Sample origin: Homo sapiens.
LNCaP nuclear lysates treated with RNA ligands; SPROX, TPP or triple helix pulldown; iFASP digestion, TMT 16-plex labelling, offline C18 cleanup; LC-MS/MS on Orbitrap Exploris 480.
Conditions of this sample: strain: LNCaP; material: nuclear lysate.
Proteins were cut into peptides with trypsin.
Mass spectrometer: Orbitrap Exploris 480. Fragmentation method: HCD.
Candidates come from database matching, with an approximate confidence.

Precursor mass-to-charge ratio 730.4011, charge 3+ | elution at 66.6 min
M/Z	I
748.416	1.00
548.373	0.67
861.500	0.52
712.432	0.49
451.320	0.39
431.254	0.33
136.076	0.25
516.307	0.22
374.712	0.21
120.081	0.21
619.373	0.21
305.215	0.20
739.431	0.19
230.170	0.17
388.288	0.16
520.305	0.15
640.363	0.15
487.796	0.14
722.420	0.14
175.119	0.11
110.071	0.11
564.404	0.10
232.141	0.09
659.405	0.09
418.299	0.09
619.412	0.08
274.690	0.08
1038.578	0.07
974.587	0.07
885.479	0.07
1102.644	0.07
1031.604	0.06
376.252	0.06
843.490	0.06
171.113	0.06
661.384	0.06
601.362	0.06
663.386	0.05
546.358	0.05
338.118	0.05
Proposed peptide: [TMTpro]-AGSVELLGAMAYCAPK[TMTpro]
Assignment confidence: 99%
Mods: a TMTpro tag on the N-terminus and a TMTpro tag on K16; Elemental formula: C85[13C]14H163N19[15N]4O27S2; Theoretical neutral mass: 2188.1881 Da; Error: -3.0 ppm; Bonds covered: 13 of 15; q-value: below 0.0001; From protein: Stalled ribosome sensor GCN1 (GCN1, Q92616); Location: 1515-1530; Neutral mass: 2188.181 Da; Order not fixed by the main ion series: G2-S3, M10-A11
Fragment annotation: 136.076 immonium Y, 171.113 int LG, 274.690 y2^2+, 305.215 tag ion, 338.118 int AYC, 376.252 b1, 451.320 y1, 520.305 b3, 548.373 y2, 601.362 b4-H2O, 619.373 b4, 619.412 y3, 722.420 y4, 748.416 b5, 843.490 b6-H2O, 861.500 b6, 885.479 y5, 974.587 b7, 1031.604 b8, 1102.644 b9